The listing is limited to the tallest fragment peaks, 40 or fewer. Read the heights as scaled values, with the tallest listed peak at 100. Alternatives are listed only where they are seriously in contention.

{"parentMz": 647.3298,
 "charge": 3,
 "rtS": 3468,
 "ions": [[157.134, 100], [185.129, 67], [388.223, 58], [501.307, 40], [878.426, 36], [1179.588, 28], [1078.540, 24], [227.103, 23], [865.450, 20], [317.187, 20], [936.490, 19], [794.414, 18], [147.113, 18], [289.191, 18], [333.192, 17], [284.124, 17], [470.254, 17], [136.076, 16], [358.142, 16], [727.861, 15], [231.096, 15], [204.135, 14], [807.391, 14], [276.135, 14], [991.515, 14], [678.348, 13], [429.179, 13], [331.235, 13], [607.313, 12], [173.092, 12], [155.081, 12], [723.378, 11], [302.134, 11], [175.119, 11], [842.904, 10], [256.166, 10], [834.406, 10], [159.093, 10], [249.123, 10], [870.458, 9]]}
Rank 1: ALATEFQTSLAEAHHWK, probability 0.99
Elemental formula: C88H130N24O26
Share of listed intensity explained: 59%
Bond coverage: 13 of 16
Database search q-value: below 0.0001
Source protein: General secretion pathway protein L (MXAN_2504, Q1D9F0)
Protein's organism: Myxococcus xanthus
Observed mass: 1938.968 Da
Residues whose order the peaks leave open: A1-L2, T4-E5, F6-Q7
Fragment assignments: {"y1+": 147.113, "int(AT-H2O)": 155.081, "a2+": 157.134, "W immonium": 159.093, "int(AT)": 173.092, "b2+": 185.129, "int(TE)": 231.096, "b3+": 256.166, "int(FQ)": 276.135, "int(ATE-H2O)": 284.124, "int(ATE)": 302.134, "y2+": 333.192, "y3+": 470.254, "y4+": 607.313, "y5+": 678.348, "y12++": 727.861, "y6+": 807.391, "y14++": 842.904, "y7+": 878.426, "y8+": 991.515, "y9+": 1078.540, "y10+": 1179.588}

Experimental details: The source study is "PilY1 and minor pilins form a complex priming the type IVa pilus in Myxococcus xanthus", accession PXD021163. The sample was taken from Myxococcus xanthus DK 1622. The study asks how PilY1 and four minor pilins contribute to type IVa pilus extension in Myxococcus xanthus. Label-free proteomics was used on whole-cell extracts of cells grown on CTT agar and on pull-downs of tagged PilY1.3 or PilW3 against tagged GFP controls, to find interaction partners within the pilus machine. Recorded for this sample: strain: DK1622 derivative. Digestion was done with trypsin. For these measurements the instrument was Q Exactive.